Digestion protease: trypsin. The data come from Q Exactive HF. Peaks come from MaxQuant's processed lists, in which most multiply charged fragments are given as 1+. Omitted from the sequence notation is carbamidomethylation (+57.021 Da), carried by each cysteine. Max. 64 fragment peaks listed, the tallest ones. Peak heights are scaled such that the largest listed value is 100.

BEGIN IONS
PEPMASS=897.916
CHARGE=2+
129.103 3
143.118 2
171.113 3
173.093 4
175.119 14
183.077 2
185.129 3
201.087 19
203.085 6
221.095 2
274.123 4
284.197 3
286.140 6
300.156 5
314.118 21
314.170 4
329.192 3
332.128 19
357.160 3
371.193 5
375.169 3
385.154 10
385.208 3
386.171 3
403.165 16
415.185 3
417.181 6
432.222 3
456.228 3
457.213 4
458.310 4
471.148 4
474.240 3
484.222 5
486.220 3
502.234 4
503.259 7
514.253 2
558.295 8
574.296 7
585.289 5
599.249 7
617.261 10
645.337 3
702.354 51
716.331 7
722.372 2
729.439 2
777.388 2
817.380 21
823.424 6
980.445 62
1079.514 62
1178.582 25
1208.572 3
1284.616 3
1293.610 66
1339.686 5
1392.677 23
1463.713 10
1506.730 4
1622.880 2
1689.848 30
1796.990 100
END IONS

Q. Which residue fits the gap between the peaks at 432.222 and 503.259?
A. The difference is 71.037, which corresponds to alanine (A), residue mass 71.037.

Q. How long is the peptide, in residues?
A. The peptide is 17 residues long.

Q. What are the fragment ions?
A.
175.119 → y1
432.222 → y3
503.259 → y4
574.296 → y5
645.337 → y6
702.354 → y7
817.380 → y8
980.445 → y9
1079.514 → y10
1178.582 → y11
1293.610 → y12
1392.677 → y13
1463.713 → y14
201.087 → b2
332.128 → b3
403.165 → b4
502.234 → b5
617.261 → b6
716.331 → b7
183.077 → b2-H2O
314.118 → b3-H2O
385.154 → b4-H2O
484.222 → b5-H2O
599.249 → b6-H2O
173.093 → a2
375.169 → a4
474.240 → a5
143.118 → internal AV-CO
171.113 → internal AV
203.085 → internal AM
274.123 → internal AMA
286.140 → internal AVD
314.170 → internal VDV
385.208 → internal AVDV
417.181 → internal MAVD

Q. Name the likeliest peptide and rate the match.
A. EAMAVDVVYDGAAAQER
Est. probability: 99%

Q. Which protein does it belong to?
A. Transcriptional regulatory protein TcrA (tcrA1, A0ABY3YWN1), residues 23 to 39.

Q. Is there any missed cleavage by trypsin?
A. The peptide contains none.

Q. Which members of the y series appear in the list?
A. y1, y3, y4, y5, y6, y7, y8, y9, y10, y11, y12, y13 and y14.